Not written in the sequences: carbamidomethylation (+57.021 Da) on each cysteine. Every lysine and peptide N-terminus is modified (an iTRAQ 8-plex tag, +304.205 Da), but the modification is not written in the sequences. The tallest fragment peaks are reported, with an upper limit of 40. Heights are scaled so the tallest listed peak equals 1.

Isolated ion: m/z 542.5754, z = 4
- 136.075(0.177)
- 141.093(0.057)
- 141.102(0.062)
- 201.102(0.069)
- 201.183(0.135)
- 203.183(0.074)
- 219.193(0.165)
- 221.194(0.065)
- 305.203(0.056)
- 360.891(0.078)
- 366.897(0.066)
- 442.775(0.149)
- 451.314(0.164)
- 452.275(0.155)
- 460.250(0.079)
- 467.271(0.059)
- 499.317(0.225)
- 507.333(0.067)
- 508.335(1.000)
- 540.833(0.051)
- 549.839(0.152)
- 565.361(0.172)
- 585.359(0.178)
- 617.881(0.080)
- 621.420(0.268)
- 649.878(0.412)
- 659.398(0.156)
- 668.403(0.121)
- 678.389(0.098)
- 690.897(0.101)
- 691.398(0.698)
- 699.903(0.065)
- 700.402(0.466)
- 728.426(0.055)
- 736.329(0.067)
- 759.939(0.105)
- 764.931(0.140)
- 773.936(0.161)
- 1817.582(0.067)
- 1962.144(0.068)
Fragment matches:
451.314,y1 +K
508.335,y2 +G
621.420,y3 +L
442.775,b2 2+ +M(ox)K
499.317,b3 2+ +L
549.839,b4 2+ +T
585.359,b5 2+ +A
649.878,b6 2+ +E
700.402,b7 2+ +T
773.936,b8 2+ +F
540.833,b4-H2O 2+
691.398,b7-H2O 2+
764.931,b8-H2O 2+
Suggested sequence: M(ox)KLTAETFLGK, probability 0.99
Elemental formula: C77[13C]21H167N22[15N]3O26S; Calculated mass: 2166.2850 Da; Intensity explained: 62%; Bonds covered: 9 of 10; Observed mass: 2166.272 Da

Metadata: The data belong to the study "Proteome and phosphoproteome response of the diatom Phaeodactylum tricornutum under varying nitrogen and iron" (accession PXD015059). organism=Phaeodactylum tricornutum. The sample: material: cells; fraction: fraction 4. Measurements were performed with LTQ Orbitrap Velos as the instrument.